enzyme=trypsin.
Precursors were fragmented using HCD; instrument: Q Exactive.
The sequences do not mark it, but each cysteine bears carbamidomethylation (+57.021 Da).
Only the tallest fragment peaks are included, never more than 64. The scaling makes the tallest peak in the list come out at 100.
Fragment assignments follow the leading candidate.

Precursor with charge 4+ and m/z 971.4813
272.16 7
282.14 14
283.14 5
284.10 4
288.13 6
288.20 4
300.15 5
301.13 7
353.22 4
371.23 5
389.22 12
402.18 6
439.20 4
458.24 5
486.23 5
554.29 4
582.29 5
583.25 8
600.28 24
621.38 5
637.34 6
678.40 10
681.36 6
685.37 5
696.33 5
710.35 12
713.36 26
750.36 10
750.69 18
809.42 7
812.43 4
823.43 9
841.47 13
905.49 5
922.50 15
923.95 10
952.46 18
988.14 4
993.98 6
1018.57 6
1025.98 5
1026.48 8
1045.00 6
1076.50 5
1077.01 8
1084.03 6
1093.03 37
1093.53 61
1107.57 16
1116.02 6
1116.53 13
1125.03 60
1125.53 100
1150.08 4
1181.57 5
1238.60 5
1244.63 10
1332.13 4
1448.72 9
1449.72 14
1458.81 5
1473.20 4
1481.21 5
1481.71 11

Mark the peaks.
288.20 y2, 621.38 y5, 678.40 y6, 841.47 y7, 1107.57 y9, 554.29 y9(2+), 1244.63 y10, 1448.72 y12, 923.95 y16(2+), 952.46 y17(2+), 1025.98 y18(2+), 1076.50 y19(2+), 1125.03 y20(2+), 750.36 y20(3+), 1181.57 y21(2+), 1238.60 y22(2+), 1481.21 y26(2+), 389.22 b3, 710.35 b6, 823.43 b7, 922.50 b8, 993.98 y18-CH4SO(2+), 1093.03 y20-CH4SO(2+), 1116.02 y20-H2O(2+), 1116.53 y20-NH3(2+), 272.16 internal SAL, 282.14 internal PTT-H2O, 300.15 internal PTT, 371.23 internal SALV, 402.18 internal TWN, 439.20 internal QFY, 486.23 internal PTTW, 600.28 internal PTTWN, 713.36 internal PTTWNI, 750.69 y20(3+) M+1, 1026.48 y18(2+) M+1, 1077.01 y19(2+) M+1, 1093.53 y20-CH4SO(2+) M+1, 1125.53 y20(2+) M+1, 1449.72 y12 M+1, 1481.71 y26(2+) M+1

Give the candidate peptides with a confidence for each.
IQFYSALVPTTWNIPTM[Oxidation]GPATEGFHHEYGPHVIR
Confidence in the match: 0.99

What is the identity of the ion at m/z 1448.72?
The signal at m/z 1448.72 is annotated y12: the last 12 residues (GFHHEYGPHVIR), charge 1+.

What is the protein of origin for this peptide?
Coenzyme F420 hydrogenase subunit alpha (frhA, P19496, Methanothermobacter thermautotrophicus), residues 342 to 375.